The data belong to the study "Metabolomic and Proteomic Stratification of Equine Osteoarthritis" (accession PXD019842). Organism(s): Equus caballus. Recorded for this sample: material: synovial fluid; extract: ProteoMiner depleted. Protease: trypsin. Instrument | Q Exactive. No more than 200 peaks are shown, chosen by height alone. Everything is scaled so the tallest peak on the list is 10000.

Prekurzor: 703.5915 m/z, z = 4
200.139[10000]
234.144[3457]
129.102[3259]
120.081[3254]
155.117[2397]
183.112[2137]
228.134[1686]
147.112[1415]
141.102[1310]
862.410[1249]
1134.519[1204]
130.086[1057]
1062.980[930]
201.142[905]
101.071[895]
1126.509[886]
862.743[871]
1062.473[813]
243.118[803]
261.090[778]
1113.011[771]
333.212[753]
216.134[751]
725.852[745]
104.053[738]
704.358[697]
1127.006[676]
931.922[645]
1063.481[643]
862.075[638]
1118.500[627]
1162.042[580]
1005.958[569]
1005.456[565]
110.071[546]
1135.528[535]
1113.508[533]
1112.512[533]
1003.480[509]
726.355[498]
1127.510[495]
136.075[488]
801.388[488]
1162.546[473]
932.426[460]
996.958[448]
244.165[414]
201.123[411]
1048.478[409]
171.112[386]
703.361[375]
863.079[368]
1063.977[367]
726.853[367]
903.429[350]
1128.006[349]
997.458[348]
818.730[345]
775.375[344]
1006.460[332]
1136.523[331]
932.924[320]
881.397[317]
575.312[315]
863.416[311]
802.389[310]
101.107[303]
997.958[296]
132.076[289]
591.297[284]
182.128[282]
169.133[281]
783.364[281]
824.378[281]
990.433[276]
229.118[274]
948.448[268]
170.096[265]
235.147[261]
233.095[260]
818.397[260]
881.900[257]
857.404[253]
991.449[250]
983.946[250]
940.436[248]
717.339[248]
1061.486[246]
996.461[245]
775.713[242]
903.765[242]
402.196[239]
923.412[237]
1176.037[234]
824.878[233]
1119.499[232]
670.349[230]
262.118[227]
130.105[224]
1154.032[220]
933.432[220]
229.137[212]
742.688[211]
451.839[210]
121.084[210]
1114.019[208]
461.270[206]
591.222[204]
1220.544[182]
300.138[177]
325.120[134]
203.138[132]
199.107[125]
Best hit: NIMEVLRGDFADAGNRDNTFNQVSK (prob. 90%)
PTMs: none; Molecular formula: C118H187N37O41S; Calculated monoisotopic mass: 2810.3406 Da; Precursor mass error: -1.3 ppm; Intensity explained: 53%; Source protein: Fibrinogen alpha chain (FGA, A0A3Q2HTG2); Residues: 105-129; Protein's organism: Equus caballus; Observed mass: 2810.337 Da; Residues whose order the peaks leave open: N1-I2, V5-A11, A13-F20
Peak assignments: 101.071: immonium Q; 101.107: immonium K; 104.053: immonium M; 120.081: immonium F; 121.084: immonium F iso1; 129.102: y1-H2O; 130.086: y1-NH3; 130.105: y1-H2O iso1; 147.112: y1; 200.139: a2; 201.123: internal EV-CO; 201.142: a2 iso1; 216.134: y2-H2O; 228.134: b2; 229.118: internal EV; 229.137: b2 iso1; 233.095: internal ME-CO; 234.144: y2; 235.147: y2 iso1; 261.090: internal ME; 262.118: internal FN; 333.212: y3; 461.270: y4; 575.312: y5; 717.339: y13-NH3^2+; 725.852: y13^2+; 726.355: y13^2+ iso1; 726.853: y13^2+ iso2; 775.375: y21^3+; 775.713: y21^3+ iso1; 783.364: y14^2+; 818.397: y22^3+; 818.730: y22^3+ iso1; 862.075: y23^3+; 862.410: y23^3+ iso1; 862.743: y23^3+ iso2; 863.079: y23^3+ iso3; 1176.037: b21^2+